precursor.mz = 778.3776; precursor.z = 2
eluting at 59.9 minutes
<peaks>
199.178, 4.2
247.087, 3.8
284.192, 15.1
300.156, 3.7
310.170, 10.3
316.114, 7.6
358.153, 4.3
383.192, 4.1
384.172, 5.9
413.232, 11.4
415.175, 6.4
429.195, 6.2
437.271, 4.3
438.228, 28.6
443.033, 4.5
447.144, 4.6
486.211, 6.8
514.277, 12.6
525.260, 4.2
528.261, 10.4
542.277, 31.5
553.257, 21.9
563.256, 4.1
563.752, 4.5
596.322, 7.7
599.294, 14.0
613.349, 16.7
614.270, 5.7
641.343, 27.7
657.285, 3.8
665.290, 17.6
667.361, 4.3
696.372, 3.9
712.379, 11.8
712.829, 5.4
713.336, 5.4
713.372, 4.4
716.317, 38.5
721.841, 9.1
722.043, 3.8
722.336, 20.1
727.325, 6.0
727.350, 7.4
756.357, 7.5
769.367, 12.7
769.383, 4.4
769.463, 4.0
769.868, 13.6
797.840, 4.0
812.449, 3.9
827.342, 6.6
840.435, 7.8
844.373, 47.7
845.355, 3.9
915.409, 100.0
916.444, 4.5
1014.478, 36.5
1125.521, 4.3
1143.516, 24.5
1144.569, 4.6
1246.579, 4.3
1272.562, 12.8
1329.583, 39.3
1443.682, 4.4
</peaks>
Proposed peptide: LLGEEVAQYDGAYK - almost certain, 99%
PTMs: none; Chemical formula: C70H106N16O24; Calculated monoisotopic mass: 1554.7566 Da; Error: -10.2 ppm; Explained intensity: 76%; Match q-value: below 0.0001; Observed mass: 1554.741 Da; Specificity: one end was not made by the enzyme
Identified fragments:
<peaks>
199.178, 4.2 <a2>
247.087, 3.8 <?>
284.192, 15.1 <b3>
300.156, 3.7 <?>
310.170, 10.3 <y2>
316.114, 7.6 <?>
358.153, 4.3 <?>
383.192, 4.1 <?>
384.172, 5.9 <?>
413.232, 11.4 <b4>
415.175, 6.4 <internal GEEV>
429.195, 6.2 <internal LGEE>
437.271, 4.3 <?>
438.228, 28.6 <y4>
443.033, 4.5 <?>
447.144, 4.6 <?>
486.211, 6.8 <?>
514.277, 12.6 <a5>
525.260, 4.2 <?>
528.261, 10.4 <?>
542.277, 31.5 <b5>
553.257, 21.9 <y5>
563.256, 4.1 <y10-H2O++>
563.752, 4.5 <y10-NH3++>
596.322, 7.7 <?>
599.294, 14.0 <?>
613.349, 16.7 <a6>
614.270, 5.7 <?>
641.343, 27.7 <b6>
657.285, 3.8 <?>
665.290, 17.6 <y12++>
667.361, 4.3 <?>
696.372, 3.9 <?>
712.379, 11.8 <b7>
712.829, 5.4 <y13-H2O++>
713.336, 5.4 <y13-H2O++ isotope>
713.372, 4.4 <?>
716.317, 38.5 <y6>
721.841, 9.1 <y13++>
722.043, 3.8 <?>
722.336, 20.1 <?>
727.325, 6.0 <?>
727.350, 7.4 <?>
756.357, 7.5 <?>
769.367, 12.7 <precursor-H2O++>
769.383, 4.4 <?>
769.463, 4.0 <?>
769.868, 13.6 <precursor-NH3++>
797.840, 4.0 <?>
812.449, 3.9 <?>
827.342, 6.6 <y7-NH3>
840.435, 7.8 <b8>
844.373, 47.7 <y7>
845.355, 3.9 <?>
915.409, 100.0 <y8>
916.444, 4.5 <?>
1014.478, 36.5 <y9>
1125.521, 4.3 <y10-H2O>
1143.516, 24.5 <y10>
1144.569, 4.6 <?>
1246.579, 4.3 <b12>
1272.562, 12.8 <y11>
1329.583, 39.3 <y12>
1443.682, 4.4 <?>
</peaks>

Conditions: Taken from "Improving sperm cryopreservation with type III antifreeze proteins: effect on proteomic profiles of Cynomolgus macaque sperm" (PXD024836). Recorded for this sample: organism: Macaca fascicularis; material: sperm. Enzyme used for proteolysis: trypsin. Spectra from timsTOF Pro.